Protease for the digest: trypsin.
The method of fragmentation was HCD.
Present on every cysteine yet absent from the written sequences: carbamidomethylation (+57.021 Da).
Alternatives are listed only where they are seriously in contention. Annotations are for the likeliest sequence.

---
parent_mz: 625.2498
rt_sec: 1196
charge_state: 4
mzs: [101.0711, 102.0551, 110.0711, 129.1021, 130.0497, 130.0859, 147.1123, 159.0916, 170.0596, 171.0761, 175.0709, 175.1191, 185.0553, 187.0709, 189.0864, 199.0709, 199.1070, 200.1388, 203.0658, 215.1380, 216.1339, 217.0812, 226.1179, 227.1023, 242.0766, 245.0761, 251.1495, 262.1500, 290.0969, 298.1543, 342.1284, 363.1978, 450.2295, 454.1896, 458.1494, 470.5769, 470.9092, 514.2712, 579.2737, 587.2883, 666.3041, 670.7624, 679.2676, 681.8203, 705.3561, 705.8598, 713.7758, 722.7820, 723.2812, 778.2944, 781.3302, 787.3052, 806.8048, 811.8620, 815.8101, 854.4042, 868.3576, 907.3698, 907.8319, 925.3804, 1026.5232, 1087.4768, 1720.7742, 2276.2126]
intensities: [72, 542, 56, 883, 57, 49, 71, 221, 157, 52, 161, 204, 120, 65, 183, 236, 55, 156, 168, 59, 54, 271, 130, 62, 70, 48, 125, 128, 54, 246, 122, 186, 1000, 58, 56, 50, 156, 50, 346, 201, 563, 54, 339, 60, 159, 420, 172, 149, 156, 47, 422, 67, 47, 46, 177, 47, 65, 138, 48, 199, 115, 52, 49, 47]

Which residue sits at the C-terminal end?
That is arginine (R).

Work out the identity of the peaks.
y1 175.12 | y2 262.15 | y3 363.20 | y4 450.23 | y5 579.27 | y6 666.30 | y7 781.33 | y8 868.36 | y9 925.38 | b12++ 679.27 | b13++ 722.78 | b14++ 787.31 | b15++ 815.81 | y9-H2O 907.37 | y9-H2O++ 454.19 | b2-NH3 298.15 | b13-H2O++ 713.78 | b14-H2O++ 778.29 | b15-H2O++ 806.80 | b17-H2O++ 907.83 | int. ST-H2O 171.08 | int. SD-CO 175.07 | int. SD-H2O 185.06 | int. EG 187.07 | int. ST 189.09 | int. ES-H2O 199.07 | int. KA 200.14 | int. SD 203.07 | int. ES 217.08 | int. DE 245.08 | int. SDS 290.10 | imm(E) 102.06 | imm(H) 110.07 | imm(W) 159.09 | b13++ isotope 723.28

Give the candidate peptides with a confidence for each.
WKAEGHSDDESDSEGSDSESTSR (secure)

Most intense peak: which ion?
What appears at m/z 450.2295 is y4, namely the last 4 residues (STSR), charge 1+.